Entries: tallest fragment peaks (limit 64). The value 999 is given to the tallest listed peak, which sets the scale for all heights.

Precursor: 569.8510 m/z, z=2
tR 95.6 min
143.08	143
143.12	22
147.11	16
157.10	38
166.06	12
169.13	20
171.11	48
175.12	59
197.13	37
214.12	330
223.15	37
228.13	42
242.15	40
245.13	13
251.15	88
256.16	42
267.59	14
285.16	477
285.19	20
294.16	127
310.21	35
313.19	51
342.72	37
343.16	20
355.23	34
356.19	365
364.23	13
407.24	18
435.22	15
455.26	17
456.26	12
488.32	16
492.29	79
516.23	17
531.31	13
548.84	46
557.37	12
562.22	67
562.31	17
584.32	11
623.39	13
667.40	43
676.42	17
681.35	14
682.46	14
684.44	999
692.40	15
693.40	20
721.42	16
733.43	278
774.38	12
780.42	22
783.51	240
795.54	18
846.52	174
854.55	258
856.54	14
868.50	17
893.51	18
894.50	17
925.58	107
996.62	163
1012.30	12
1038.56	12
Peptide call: [Carbamyl]-VAAAVPVIISR, high
Formula: C51H91N15O14
Bonds covered: 7 of 10
Protein: Dr1-associated corepressor (DRAP1, Q14919)
Position in protein: 30-40
Taxon: Homo sapiens
Measured neutral mass: 1137.687 Da
Order not shown by the fragments: P6-V7, I8-S10
Assigned peaks:
143.08 → b1
143.12 → int. AV-CO
169.13 → int. VP-CO
171.11 → int. AV
175.12 → y1
197.13 → int. VP
214.12 → b2
242.15 → int. AAV
285.16 → b3
310.21 → int. PVI
313.19 → int. AAAV
342.72 → y6^2
356.19 → b4
455.26 → b5
488.32 → y4
684.44 → y6
783.51 → y7
854.55 → y8
925.58 → y9
996.62 → y10

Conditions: Organism: Homo sapiens. Recorded for this sample: strain: NB4; material: cells; medium: RPMI-1640; method: label-free nanoLC-MS/MS, Q Exactive, Top10 HCD. The protease used was trypsin. Precursors were fragmented using HCD.